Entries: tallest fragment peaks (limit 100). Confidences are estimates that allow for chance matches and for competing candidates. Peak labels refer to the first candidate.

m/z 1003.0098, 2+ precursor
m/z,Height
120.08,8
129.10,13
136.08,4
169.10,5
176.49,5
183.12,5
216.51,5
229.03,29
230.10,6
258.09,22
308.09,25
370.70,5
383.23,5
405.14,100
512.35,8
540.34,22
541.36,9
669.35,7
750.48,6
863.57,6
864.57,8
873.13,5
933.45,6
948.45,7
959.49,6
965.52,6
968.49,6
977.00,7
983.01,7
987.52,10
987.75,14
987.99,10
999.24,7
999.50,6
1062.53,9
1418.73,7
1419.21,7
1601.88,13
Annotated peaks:
| m/z | ion |
|---|---|
| 136.08 | imm(Y) |
| 308.09 | y(2) |
| 405.14 | y(3) |
| 540.34 | b(6) |
| 750.48 | b(8) |
| 863.57 | b(9) |
Proposed peptide: KAIGAVPLIQGEYM[Oxidation]IPC[Carbamidomethyl]E
Assignment confidence: good, 90%
Mods: oxidation on M14 and carbamidomethylation on C17
Elemental formula: C89H145N21O27S2
Monoisotopic mass: 2004.0060 Da
Precursor error: -0.5 ppm
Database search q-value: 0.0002
Protein: Cathepsin D (CTSD, P07339)
Position in protein: 313-330
Species: Homo sapiens
Neutral mass: 2004.005 Da
Order taken from the database: K1-V6, P7-L8, Q10-I15, C17-E18

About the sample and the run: Sample species: Homo sapiens. The sample: material: frontal cortex; clinical group: Alzheimer's disease. Digestion: Lys-N. Measured on Orbitrap Eclipse (HCD).